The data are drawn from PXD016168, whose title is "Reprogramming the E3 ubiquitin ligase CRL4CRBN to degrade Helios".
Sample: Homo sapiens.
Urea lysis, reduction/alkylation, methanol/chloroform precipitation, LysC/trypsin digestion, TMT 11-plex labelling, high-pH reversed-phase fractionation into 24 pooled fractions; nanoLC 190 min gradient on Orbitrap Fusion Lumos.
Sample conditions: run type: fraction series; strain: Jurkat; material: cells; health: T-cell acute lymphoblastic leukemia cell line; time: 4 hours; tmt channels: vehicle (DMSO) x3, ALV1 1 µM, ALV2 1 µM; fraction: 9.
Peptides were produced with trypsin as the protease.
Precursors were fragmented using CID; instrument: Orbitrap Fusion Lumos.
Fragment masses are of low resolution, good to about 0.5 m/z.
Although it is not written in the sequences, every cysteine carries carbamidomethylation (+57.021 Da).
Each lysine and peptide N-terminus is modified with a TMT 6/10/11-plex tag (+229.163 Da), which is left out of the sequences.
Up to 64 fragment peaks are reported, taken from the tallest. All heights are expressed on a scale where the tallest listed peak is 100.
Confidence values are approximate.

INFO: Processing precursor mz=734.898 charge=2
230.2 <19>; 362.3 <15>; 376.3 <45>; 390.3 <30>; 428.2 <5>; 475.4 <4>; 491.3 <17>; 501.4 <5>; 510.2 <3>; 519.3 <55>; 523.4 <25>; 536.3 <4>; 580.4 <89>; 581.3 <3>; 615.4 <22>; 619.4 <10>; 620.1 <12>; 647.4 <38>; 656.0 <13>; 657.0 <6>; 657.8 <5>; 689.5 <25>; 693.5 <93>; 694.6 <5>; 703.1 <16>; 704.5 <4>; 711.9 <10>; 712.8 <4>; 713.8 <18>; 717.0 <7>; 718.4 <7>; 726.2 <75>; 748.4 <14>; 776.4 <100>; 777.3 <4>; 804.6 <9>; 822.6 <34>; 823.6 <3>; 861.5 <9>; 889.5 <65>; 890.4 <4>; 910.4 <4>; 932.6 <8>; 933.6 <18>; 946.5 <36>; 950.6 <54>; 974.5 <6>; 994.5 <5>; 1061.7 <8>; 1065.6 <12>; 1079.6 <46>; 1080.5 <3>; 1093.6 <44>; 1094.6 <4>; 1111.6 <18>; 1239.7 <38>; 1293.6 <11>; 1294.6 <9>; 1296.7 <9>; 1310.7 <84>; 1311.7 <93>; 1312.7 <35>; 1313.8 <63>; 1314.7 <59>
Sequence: CEQELGFK (firm, 99%)
Modified residues: only the fixed ones
Chemical formula: C59[13C]8H107N13[15N]2O19S
Monoisotopic mass: 1467.7797 Da
Backbone bonds with an ion: 7 of 7
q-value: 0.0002
Source protein: WD repeat-containing protein 53 (WDR53, Q7Z5U6)
Taxon: Homo sapiens
Measured neutral mass: 1467.781 Da
Order taken from the database: none
Fragment matches: 376.3 y1, 523.4 y2, 580.4 y3, 693.5 y4, 822.6 y5, 950.6 y6, 1079.6 y7, 390.3 b1, 519.3 b2, 647.4 b3, 776.4 b4, 889.5 b5, 946.5 b6, 1093.6 b7, 804.6 y5-18, 932.6 y6-18, 933.6 y6-17, 1061.7 y7-18, 501.4 b2-18, 362.3 a1, 491.3 a2, 619.4 a3, 748.4 a4, 861.5 a5, 1065.6 a7, 726.2 precursor-18^2, 581.3 y3+i, 694.6 y4+i, 777.3 b4+i, 823.6 y5+i, 890.4 b5+i, 1080.5 y7+i, 1094.6 b7+i